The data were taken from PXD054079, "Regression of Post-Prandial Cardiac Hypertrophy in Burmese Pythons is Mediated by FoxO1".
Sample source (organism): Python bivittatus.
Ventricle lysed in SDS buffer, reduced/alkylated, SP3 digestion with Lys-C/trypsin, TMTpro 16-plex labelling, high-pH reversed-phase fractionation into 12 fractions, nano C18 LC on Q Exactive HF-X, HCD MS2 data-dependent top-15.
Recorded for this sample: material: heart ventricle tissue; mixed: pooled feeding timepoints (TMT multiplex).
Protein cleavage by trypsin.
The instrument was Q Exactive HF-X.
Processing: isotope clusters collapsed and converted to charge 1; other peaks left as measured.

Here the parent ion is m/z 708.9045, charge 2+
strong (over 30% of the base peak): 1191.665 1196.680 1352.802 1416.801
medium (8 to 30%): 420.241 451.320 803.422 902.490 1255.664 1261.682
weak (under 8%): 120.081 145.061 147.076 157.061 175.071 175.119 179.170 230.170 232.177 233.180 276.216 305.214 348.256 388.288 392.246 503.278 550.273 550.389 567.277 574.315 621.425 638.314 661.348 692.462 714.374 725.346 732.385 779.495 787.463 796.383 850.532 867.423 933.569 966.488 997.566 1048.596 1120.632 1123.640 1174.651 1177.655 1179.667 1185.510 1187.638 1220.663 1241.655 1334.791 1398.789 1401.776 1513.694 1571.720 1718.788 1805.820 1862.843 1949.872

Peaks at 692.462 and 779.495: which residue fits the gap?
For a gap of 87.033, the match is serine (S), with residue mass 87.032.

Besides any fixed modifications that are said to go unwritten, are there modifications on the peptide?
Modified: yes (a TMTpro tag on the N-terminus, oxidation on M2 and a TMTpro tag on K8).

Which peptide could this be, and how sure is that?
(+304.21)-DM(+15.99)ASAAVK(+304.21)
Reliability: firm, 99%

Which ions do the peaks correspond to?
whole tag 305.214; a(1) 392.246; b(1) 420.241; y(1) 451.320; b(2)-CH4SO 503.278; y(2) 550.389; b(2) 567.277; b(3)-CH4SO 574.315; y(3) 621.425; b(3) 638.314; b(4)-CH4SO 661.348; y(4) 692.462; b(4) 725.346; b(5)-CH4SO 732.385; y(5) 779.495; b(5) 796.383; b(6)-CH4SO 803.422; y(6) 850.532; b(6) 867.423; b(7)-CH4SO 902.490; y(7)-CH4SO 933.569; b(7) 966.488; y(7) 997.566; precursor 1416.801

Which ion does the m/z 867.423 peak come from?
The ion at m/z 867.423 is b(6), corresponding to the first 6 residues (DMASAA), charge 1+.

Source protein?
RNA 3'-terminal phosphate cyclase (RTCA, A0A9F2KTB3), residues 204 to 211.